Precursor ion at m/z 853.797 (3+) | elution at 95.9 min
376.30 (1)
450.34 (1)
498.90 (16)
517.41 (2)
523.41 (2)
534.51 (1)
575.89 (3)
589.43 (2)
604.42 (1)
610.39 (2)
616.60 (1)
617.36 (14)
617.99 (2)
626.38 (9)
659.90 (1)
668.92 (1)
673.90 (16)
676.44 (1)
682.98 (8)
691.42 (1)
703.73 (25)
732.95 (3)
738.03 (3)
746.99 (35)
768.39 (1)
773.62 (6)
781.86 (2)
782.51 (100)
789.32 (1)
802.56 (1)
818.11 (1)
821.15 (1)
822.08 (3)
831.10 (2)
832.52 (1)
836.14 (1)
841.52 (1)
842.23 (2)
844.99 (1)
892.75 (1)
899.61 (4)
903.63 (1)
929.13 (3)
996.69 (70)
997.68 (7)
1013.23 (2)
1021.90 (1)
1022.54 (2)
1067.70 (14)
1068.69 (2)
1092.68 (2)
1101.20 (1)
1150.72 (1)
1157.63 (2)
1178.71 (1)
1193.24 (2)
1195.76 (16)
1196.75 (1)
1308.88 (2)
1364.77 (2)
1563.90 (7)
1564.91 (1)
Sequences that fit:
1) (tmt)-GHVSPAEDQTIQAPPVSVSALAR: 0.99
Formula: C108[13C]4H184N31[15N]O36
Matched intensity: 83%
Protein: Run domain Beclin-1-interacting and cysteine-rich domain-containing protein (RUBCN, Q92622)
Species: Homo sapiens
Measured neutral mass: 2558.369 Da
Matched peaks: y10++ at 498.90, y5 at 517.41, b9++ at 575.89, b4 at 610.39, b10-H2O++ at 617.36, b10++ at 626.38, b11-H2O++ at 673.90, b11++ at 682.98, b12-H2O++ at 738.03, b12++ at 746.99, b13-H2O++ at 773.62, b13++ at 782.51, b14-H2O++ at 822.08, b14++ at 831.10, y9 at 899.61, b16++ at 929.13, y10 at 996.69, y10 isotope at 997.68, y11 at 1067.70, y11 isotope at 1068.69, b21++ at 1157.63, y12 at 1195.76, y12 isotope at 1196.75, y13 at 1308.88, b11 at 1364.77, b13 at 1563.90, b13 isotope at 1564.91

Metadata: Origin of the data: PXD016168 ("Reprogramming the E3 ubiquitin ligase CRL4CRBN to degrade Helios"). Source species: Homo sapiens. The sample: run type: fraction series; strain: Jurkat; material: cells; health: T-cell acute lymphoblastic leukemia cell line; time: 4 hours; tmt channels: vehicle (DMSO) x3, ALV1 1 µM, ALV2 1 µM; fraction: 16. The proteins had been digested by trypsin. The instrument was Orbitrap Fusion Lumos, and the fragmentation method was CID. Low-resolution MS/MS; allow 0.5 m/z on fragment masses.